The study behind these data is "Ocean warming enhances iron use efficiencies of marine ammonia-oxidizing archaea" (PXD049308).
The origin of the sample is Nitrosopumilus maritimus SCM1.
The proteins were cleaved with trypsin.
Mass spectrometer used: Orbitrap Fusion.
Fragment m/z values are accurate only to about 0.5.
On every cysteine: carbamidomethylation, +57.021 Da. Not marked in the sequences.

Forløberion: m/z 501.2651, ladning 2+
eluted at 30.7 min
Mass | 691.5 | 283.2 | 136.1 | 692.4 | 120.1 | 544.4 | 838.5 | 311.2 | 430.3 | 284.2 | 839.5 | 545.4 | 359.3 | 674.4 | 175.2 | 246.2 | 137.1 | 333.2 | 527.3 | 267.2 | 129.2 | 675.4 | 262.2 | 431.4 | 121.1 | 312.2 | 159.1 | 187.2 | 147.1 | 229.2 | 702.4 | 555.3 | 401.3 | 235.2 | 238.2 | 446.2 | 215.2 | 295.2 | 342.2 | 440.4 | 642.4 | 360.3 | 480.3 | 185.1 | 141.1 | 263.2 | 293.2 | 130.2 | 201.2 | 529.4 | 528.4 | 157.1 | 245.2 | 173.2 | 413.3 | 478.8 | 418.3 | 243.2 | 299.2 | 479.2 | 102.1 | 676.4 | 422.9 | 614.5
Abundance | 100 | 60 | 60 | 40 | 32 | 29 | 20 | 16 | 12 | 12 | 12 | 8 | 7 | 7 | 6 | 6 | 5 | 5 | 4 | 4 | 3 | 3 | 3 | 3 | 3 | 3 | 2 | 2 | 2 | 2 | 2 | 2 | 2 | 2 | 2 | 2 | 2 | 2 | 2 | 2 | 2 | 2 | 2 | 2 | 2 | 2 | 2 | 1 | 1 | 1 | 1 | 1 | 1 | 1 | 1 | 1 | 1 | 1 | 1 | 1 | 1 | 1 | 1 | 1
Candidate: YFFNAIAR
Estimated confidence: confident, 99%
PTMs: none
Theoretical neutral mass: 1000.5131 Da
Precursor mass error: +2.6 ppm
Bond coverage: 7 of 7
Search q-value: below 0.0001
Neutral mass: 1000.516 Da
Peak annotations: 120.1 immonium F, 175.2 y1, 229.2 y2-NH3, 246.2 y2, 283.2 a2, 311.2 b2, 359.3 y3, 360.3 y3 iso1, 430.3 y4, 431.4 y4 iso1, 527.3 y5-NH3, 528.4 y5-NH3 iso1, 544.4 y5, 545.4 y5 iso1, 674.4 y6-NH3, 675.4 y6-NH3 iso1, 691.5 y6, 692.4 y6 iso1, 838.5 y7, 839.5 y7 iso1